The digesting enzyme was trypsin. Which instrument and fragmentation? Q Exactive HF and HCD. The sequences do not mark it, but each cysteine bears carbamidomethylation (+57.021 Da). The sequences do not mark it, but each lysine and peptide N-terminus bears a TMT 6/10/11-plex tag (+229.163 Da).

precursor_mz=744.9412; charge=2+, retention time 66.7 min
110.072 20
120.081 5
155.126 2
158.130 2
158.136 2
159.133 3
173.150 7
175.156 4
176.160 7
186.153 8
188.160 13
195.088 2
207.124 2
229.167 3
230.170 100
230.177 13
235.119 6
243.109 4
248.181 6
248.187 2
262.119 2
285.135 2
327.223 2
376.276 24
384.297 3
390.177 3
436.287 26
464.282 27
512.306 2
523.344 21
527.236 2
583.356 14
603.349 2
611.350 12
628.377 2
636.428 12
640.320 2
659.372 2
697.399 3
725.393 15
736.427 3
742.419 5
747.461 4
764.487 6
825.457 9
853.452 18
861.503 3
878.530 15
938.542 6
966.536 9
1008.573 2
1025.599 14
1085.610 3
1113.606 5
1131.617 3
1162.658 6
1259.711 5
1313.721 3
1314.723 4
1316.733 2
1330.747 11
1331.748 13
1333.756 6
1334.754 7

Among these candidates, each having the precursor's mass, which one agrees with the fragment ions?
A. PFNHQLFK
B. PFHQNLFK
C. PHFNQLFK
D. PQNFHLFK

Answer: C

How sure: 99%
Interpreted peaks: 376.276: y1, 523.344: y2, 636.428: y3, 764.487: y4, 878.530: y5, 1025.599: y6, 1162.658: y7, 327.223: b1, 464.282: b2, 611.350: b3, 725.393: b4, 853.452: b5, 966.536: b6, 1113.606: b7, 747.461: y4-17, 861.503: y5-17, 1008.573: y6-17, 436.287: a2, 583.356: a3, 697.399: a4, 825.457: a5, 938.542: a6, 1085.610: a7, 736.427: prec-17^2, 243.109: int(NQ), 262.119: int(FN), 285.135: int(HF), 390.177: int(FNQ), 527.236: int(HFNQ), 110.072: imm. H, 120.081: imm. F, 230.170: whole tag